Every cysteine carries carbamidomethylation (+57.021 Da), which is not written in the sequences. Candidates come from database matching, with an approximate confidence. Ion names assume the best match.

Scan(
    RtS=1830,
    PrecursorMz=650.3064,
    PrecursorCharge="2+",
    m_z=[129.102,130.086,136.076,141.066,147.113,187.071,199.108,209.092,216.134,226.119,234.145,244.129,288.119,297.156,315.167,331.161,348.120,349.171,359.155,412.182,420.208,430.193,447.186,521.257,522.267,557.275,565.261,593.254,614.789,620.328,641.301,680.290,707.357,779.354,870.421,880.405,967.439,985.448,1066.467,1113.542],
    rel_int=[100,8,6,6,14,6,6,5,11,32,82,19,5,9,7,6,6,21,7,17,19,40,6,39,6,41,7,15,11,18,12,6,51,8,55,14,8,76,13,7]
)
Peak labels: 147.113 [y1 +K] | 234.145 [y2 +S] | 349.171 [y3 +N[+0.9840]] | 420.208 [y4 +A] | 521.257 [y5 +T] | 620.328 [y6 +V] | 707.357 [y7 +S] | 870.421 [y8 +Y] | 985.448 [y9 +D] | 1113.542 [y10 +K] | 557.275 [y10^2+] | 614.789 [y11^2+ +D] | 187.071 [b2 +AD] | 315.167 [b3 +K] | 430.193 [b4 +D] | 593.254 [b5 +Y] | 680.290 [b6 +S] | 779.354 [b7 +V] | 880.405 [b8 +T] | 1066.467 [b10 +AN[+0.9840]] | 129.102 [y1-H2O] | 130.086 [y1-NH3] | 216.134 [y2-H2O] | 331.161 [y3-H2O] | 967.439 [y9-H2O] | 297.156 [b3-H2O] | 412.182 [b4-H2O] | 565.261 [a5] | 641.301 [precursor-H2O^2+] | 244.129 [internal-DK] | 288.119 [internal-TAN[+0.9840]] | 359.155 [internal-DKD] | 136.076 [Imm-Y]
Interpretation: ADKDYSVTAN[+0.9840]SK [firm]
Modified residues: deamidation on N10; Theoretical neutral mass: 1298.5990 Da; Matched intensity: 92%; Protein match: L-lactate dehydrogenase B chain (LDHB, P07195); Location: 80-91; Taxon: Homo sapiens

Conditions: The sample under study is from Homo sapiens. Spectra were acquired by HCD fragmentation.